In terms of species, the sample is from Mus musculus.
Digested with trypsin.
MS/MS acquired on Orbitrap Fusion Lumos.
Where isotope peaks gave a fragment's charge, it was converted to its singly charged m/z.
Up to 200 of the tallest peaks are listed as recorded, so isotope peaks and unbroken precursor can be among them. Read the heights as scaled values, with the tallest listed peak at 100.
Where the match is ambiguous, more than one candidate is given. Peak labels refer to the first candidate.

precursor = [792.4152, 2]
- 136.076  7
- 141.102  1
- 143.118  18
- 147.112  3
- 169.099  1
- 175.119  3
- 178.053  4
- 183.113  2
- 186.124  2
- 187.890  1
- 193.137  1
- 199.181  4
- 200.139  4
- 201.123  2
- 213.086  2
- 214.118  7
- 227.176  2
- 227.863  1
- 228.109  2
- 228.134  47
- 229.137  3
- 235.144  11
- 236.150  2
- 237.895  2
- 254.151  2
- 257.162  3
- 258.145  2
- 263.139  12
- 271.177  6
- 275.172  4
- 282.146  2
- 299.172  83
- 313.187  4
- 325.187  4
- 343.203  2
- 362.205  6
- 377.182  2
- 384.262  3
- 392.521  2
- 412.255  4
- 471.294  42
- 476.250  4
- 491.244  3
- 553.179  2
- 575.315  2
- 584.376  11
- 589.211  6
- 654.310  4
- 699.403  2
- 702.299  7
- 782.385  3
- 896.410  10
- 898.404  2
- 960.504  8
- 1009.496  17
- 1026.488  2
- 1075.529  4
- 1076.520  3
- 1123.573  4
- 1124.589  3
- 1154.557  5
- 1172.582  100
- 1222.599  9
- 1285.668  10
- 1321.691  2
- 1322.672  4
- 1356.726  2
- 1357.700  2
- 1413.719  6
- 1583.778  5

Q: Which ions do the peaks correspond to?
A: 143.118 a1, 147.112 y1, 200.139 a2, 213.086 internal PD, 228.134 b2, 229.137 b2 13C, 257.162 y2-H2O, 258.145 y2-NH3, 271.177 a3, 275.172 y2, 299.172 b3, 325.187 internal PVQ, 384.262 a4, 412.255 b4, 471.294 y4, 584.376 y5, 589.211 internal PDSSSD, 699.403 y6, 960.504 y9, 1075.529 y10, 1154.557 y11-H2O, 1172.582 y11, 1285.668 y12, 1413.719 y14

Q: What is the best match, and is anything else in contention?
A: (+57.02)-LGALPDSSSDLPVQK (prob. 0.90)

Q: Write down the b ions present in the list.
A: b2, b3 and b4.

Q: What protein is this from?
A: Ribosomal RNA processing protein 1 homolog B (Rrp1b, Q91YK2), residues 508 to 522.

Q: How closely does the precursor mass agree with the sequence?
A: The computed m/z is 792.4174; the error is therefore -2.8 ppm.

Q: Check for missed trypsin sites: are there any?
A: There are none.